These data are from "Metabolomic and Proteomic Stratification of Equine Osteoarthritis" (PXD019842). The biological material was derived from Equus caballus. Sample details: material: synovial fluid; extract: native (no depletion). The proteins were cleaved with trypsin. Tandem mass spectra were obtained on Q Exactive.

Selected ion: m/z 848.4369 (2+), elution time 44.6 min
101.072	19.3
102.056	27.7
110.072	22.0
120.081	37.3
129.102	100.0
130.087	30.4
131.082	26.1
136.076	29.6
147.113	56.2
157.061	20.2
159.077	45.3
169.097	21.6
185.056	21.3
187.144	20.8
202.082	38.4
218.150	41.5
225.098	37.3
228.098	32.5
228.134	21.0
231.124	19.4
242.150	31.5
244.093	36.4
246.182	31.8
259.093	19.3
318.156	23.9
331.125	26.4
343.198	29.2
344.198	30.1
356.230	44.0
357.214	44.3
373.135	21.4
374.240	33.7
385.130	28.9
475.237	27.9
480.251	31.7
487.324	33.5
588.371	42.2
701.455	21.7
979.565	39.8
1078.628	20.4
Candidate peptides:
#1 ASSNEEVMFLTIQVK (prob. 0.99)
PTMs: none
Formula: C74H122N18O25S
Calculated monoisotopic mass: 1694.8549 Da
Precursor error: +2.5 ppm
Matched intensity: 59%
Protein's organism: Equus caballus
Neutral mass: 1694.859 Da
Peak labels:
101.072	19.3 imm(Q)
102.056	27.7 imm(E)
110.072	22.0 none
120.081	37.3 imm(F)
129.102	100.0 y1-H2O
130.087	30.4 y1-NH3
131.082	26.1 a2
136.076	29.6 none
147.113	56.2 y1
157.061	20.2 none
159.077	45.3 b2
169.097	21.6 none
185.056	21.3 none
187.144	20.8 none
202.082	38.4 none
218.150	41.5 none
225.098	37.3 none
228.098	32.5 b3-H2O
228.134	21.0 none
231.124	19.4 none
242.150	31.5 none
244.093	36.4 none
246.182	31.8 y2
259.093	19.3 none
318.156	23.9 none
331.125	26.4 int. SNE
343.198	29.2 int. TIQ
344.198	30.1 none
356.230	44.0 y3-H2O
357.214	44.3 y3-NH3
373.135	21.4 int. NEE
374.240	33.7 y3
385.130	28.9 none
475.237	27.9 none
480.251	31.7 none
487.324	33.5 y4
588.371	42.2 y5
701.455	21.7 y6
979.565	39.8 y8
1078.628	20.4 y9